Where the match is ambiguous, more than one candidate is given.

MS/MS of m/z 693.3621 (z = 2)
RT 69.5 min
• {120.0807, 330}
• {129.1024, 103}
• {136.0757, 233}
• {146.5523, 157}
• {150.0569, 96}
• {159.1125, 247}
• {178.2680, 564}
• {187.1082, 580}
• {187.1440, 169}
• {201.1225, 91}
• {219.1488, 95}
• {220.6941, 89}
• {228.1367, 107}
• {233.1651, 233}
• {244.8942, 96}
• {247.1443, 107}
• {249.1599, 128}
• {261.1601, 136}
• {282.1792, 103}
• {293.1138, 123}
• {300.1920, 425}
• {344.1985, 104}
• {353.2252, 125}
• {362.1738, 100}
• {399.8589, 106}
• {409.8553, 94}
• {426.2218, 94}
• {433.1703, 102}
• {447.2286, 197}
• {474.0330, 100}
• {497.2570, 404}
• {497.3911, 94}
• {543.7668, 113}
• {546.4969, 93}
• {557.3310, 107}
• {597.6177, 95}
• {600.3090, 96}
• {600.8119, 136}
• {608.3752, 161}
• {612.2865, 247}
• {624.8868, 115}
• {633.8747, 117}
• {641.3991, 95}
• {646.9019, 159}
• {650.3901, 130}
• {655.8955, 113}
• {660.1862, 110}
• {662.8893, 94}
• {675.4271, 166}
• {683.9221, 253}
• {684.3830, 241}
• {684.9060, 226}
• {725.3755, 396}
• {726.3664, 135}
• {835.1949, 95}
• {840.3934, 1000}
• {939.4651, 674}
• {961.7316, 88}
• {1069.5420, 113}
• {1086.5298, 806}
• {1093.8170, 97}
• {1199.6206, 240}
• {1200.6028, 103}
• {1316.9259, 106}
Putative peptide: SVIFVDLDAHNR (0.99)
Modified residues: none; Share of listed intensity explained: 53%; Bond coverage: 8 of 11; Protein match: Phosphorylase b kinase regulatory subunit beta (PHKB, Q93100); Position in protein: 263-274; Observed mass: 1384.710 Da; Order not fixed by the main ion series: S1-V2, H10-R12
Matched peaks: 426.2218 = y3, 497.2570 = y4, 612.2865 = y5, 725.3755 = y6, 840.3934 = y7, 939.4651 = y8, 1086.5298 = y9, 543.7668 = y9++, 1199.6206 = y10, 600.3090 = y10++, 187.1082 = b2, 300.1920 = b3, 282.1792 = b3-H2O, 159.1125 = a2, 219.1488 = internal FV-CO, 233.1651 = internal IF-CO, 247.1443 = internal FV, 261.1601 = internal IF, 362.1738 = internal FVD, 120.0807 = imm F, 600.8119 = y10++ M+1

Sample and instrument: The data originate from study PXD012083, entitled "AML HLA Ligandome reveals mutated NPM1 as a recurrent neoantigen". organism=Homo sapiens. Experimental condition: clinical group: acute myeloid leukemia; extract: HLA-bound peptides (immunoprecipitation). Keep in mind that nobody digested this sample with a protease before measuring it. Fragmentation = HCD.